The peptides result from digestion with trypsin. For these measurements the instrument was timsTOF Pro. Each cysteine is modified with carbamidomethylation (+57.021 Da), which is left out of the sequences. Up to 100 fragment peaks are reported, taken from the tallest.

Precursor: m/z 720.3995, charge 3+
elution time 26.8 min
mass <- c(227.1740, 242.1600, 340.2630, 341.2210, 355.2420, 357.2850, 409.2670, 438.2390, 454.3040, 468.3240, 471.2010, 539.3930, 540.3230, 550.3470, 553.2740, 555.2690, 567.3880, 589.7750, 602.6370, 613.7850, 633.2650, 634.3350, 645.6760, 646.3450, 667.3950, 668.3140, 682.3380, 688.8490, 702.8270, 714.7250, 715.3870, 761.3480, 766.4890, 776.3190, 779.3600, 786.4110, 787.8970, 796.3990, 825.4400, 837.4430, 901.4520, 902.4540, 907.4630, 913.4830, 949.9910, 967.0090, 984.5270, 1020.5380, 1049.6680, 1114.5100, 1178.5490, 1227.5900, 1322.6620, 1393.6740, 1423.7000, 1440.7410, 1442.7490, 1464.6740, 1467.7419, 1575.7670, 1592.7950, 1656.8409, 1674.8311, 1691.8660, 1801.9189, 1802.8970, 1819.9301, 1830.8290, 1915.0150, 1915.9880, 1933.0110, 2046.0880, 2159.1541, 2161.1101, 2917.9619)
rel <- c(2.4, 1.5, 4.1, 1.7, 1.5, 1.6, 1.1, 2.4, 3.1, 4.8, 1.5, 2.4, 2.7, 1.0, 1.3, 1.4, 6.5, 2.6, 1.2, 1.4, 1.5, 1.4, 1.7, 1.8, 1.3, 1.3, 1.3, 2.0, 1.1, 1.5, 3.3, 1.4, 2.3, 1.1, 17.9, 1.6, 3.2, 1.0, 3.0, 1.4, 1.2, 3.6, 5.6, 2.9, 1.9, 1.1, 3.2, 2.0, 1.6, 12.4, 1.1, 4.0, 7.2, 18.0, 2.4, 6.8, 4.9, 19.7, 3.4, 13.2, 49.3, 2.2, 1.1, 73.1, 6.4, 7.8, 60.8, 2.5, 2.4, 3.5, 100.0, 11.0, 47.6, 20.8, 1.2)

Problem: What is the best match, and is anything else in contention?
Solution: LLLQVQAASSQIKPEDQYK
Match confidence: 99%

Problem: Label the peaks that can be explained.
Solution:
m/z 227.17: b2
m/z 340.26: b3
m/z 341.22: internal LQV
m/z 438.24: y3
m/z 454.30: internal LLQV
m/z 468.32: b4
m/z 539.39: a5
m/z 567.39: b5
m/z 688.85: y12-NH3 2+
m/z 714.73: precursor-NH3 3+
m/z 761.35: y6-H2O
m/z 766.49: b7
m/z 779.36: y6
m/z 787.90: y14-H2O 2+
m/z 837.44: y15-H2O 2+
m/z 901.45: y16-H2O 2+
m/z 907.46: y7
m/z 967.01: y17 2+
m/z 1020.54: y8
m/z 1322.66: y11
m/z 1575.77: y14-NH3
m/z 1592.80: y14
m/z 1674.83: y15-NH3
m/z 1691.87: y15
m/z 1801.92: y16-H2O
m/z 1802.90: y16-NH3
m/z 1819.93: y16
m/z 1915.02: y17-H2O
m/z 1915.99: y17-NH3
m/z 1933.01: y17
m/z 2046.09: y18